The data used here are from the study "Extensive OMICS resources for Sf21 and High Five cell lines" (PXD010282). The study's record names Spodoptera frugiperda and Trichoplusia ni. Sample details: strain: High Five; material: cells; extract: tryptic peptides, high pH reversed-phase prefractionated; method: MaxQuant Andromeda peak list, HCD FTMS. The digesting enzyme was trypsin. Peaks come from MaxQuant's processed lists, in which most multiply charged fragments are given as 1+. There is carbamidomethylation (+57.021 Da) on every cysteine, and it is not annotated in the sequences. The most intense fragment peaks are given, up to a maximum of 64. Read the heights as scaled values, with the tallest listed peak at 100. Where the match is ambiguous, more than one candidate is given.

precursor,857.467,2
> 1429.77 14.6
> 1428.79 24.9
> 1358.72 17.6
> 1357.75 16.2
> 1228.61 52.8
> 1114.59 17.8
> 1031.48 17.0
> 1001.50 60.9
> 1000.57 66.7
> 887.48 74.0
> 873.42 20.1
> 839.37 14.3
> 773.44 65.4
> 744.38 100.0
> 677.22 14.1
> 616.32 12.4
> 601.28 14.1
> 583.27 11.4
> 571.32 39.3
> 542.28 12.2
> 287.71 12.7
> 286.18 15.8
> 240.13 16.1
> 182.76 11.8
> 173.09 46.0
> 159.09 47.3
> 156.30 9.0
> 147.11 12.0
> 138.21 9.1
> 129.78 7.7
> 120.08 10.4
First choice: TAIADELINPETSLVK
Estimated confidence: 90%
Theoretical neutral mass: 1712.9196 Da | Explained intensity: 35% | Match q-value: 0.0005 | Source protein: Uncharacterized protein LOC113494126 isoform X1 (LOC113494126, A0A7E5VIJ3) | Protein's organism: Trichoplusia ni | Neutral mass: 1712.919 Da | Stretches of unproven order: T1-A2, A4-E6, P10-V15
Peak identities: y(1) at 147.11, b(2) at 173.09, b(3) at 286.18, b(6)-H2O at 583.27, b(6) at 601.28, y(7) at 773.44, y(8) at 887.48, y(9) at 1000.57